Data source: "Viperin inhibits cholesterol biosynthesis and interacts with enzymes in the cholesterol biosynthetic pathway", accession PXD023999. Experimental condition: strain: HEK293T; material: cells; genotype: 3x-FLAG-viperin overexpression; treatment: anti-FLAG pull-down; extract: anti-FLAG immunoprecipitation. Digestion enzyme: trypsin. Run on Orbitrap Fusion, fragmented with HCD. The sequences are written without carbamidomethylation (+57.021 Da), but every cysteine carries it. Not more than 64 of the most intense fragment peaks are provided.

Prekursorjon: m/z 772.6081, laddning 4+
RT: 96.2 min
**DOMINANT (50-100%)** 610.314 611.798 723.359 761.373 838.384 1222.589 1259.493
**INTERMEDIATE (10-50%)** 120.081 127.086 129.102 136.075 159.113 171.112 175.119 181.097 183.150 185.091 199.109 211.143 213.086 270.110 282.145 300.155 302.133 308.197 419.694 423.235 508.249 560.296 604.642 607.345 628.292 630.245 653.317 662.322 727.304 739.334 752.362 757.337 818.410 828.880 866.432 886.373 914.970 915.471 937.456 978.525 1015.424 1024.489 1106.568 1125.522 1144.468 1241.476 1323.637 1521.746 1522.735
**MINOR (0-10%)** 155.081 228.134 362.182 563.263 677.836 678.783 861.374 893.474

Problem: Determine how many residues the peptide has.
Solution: Number of residues: 27.

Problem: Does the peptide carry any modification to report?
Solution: Yes. On the peptide: deamidation on N22.

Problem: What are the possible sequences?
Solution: GPDETKEEEEDPPLPTTPTSVN(+0.98)YHFTR (prob. 99%)

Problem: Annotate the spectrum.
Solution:
175.119: y1
423.235: y3
560.296: y4
723.359: y5
362.182: y5^2
838.384: y6
419.694: y6^2
937.456: y7
1024.489: y8
1222.589: y10
611.798: y10^2
1323.637: y11
662.322: y11^2
1521.746: y13
761.373: y13^2
866.432: y15^2
914.970: y16^2
610.314: y16^3
155.081: b2
270.110: b3
628.292: b6
757.337: b7
886.373: b8
1015.424: b9
1144.468: b10
1259.493: b11
630.245: b11^2
678.783: b12^2
727.304: b13^2
653.317: y11-H2O^2
752.362: y13-H2O^2
739.334: b7-H2O
1241.476: b11-H2O
127.086: a2
171.112: int PT-CO
181.097: int PT-H2O
183.150: int PL-CO
185.091: int PD-CO
199.109: int PT
211.143: int PL
213.086: int PD
282.145: int PTT-H2O
300.155: int PTT
302.133: int SVN(+0.98)
308.197: int PPL
607.345: int PPLPTT
120.081: immonium F
136.075: immonium Y
915.471: y16^2 isotope

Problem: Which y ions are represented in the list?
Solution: y1, y3, y4, y5, y6, y7, y8, y10, y11, y13, y15 and y16.

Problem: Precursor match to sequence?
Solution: m/z calculated: 772.6071. Resulting error: +1.3 ppm.